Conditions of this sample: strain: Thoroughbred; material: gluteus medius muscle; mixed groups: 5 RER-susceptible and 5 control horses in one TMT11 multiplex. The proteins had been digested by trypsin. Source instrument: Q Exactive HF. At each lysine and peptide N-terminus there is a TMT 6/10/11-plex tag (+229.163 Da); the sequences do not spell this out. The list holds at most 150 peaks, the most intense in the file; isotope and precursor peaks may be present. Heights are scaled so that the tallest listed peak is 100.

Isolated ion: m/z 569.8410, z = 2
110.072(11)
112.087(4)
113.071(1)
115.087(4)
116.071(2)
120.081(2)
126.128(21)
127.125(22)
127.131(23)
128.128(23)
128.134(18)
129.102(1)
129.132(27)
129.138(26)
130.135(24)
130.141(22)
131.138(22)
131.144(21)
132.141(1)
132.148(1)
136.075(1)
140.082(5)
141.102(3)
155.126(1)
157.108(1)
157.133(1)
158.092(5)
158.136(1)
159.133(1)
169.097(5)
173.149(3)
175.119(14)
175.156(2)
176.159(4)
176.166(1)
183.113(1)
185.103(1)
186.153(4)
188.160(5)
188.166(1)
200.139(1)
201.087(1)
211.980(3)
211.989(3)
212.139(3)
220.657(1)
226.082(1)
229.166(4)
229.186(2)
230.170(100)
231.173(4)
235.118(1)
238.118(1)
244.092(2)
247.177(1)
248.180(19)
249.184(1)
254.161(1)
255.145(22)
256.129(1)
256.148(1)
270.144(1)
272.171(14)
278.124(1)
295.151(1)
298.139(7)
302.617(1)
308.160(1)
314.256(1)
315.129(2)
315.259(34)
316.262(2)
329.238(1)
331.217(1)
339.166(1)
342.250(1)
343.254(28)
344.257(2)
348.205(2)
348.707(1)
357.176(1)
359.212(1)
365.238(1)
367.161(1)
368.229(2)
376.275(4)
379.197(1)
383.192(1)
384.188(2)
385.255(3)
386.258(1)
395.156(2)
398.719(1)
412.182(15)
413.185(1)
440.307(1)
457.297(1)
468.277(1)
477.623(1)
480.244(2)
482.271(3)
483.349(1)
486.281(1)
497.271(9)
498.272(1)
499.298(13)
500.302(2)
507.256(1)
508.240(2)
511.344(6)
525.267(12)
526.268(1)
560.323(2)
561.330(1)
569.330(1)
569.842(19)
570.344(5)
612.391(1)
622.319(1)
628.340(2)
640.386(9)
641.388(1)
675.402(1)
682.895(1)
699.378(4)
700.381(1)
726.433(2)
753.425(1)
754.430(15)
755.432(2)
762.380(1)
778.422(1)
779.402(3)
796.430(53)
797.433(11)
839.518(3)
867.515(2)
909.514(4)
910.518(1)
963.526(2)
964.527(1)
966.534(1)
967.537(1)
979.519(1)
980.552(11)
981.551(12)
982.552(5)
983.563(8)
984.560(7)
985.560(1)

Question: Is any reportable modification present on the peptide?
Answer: No, there is none to report.

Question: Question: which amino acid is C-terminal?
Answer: Residue: arginine (R).

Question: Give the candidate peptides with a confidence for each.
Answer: {"IPAENLPR": 0.99}

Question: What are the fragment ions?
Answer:
112.087,immonium R-NH3
126.128,tag reporter
127.125,tag reporter
127.131,tag reporter
128.128,tag reporter
128.134,tag reporter
129.132,tag reporter
129.138,tag reporter
130.135,tag reporter
130.141,tag reporter
131.138,tag reporter
131.144,tag reporter
132.141,tag reporter+i
132.148,tag reporter+i
141.102,int. PA-CO
157.108,y1-H2O
158.092,y1-NH3
169.097,int. PA
175.119,y1
201.087,int. AE
226.082,int. EN-H2O
230.170,tag ion
231.173,tag ion+i
244.092,int. EN
254.161,y2-H2O
255.145,y2-NH3
256.148,y2-NH3+i
272.171,y2
298.139,int. PAE
315.129,int. AEN
315.259,a1
316.262,a1+i
339.166,int. ENL-H2O
343.254,b1
344.257,b1+i
357.176,int. ENL
368.229,y3-NH3
385.255,y3
386.258,y3+i
398.719,y7(2+)
412.182,int. PAEN
413.185,int. PAEN+i
440.307,b2
482.271,y4-NH3
483.349,a3
499.298,y4
500.302,y4+i
511.344,b3
525.267,int. PAENL
526.268,int. PAENL+i
569.842,precursor(2+)
570.344,precursor(2+)+i
612.391,a4
622.319,int. PAENLP
628.340,y5
640.386,b4
641.388,b4+i
699.378,y6
700.381,y6+i
726.433,a5
754.430,b5
755.432,b5+i
778.422,y7-H2O
779.402,y7-NH3
796.430,y7
797.433,y7+i
839.518,a6
867.515,b6

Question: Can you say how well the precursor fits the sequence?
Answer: Since the calculated m/z is 569.8427, the error works out to -3.0 ppm.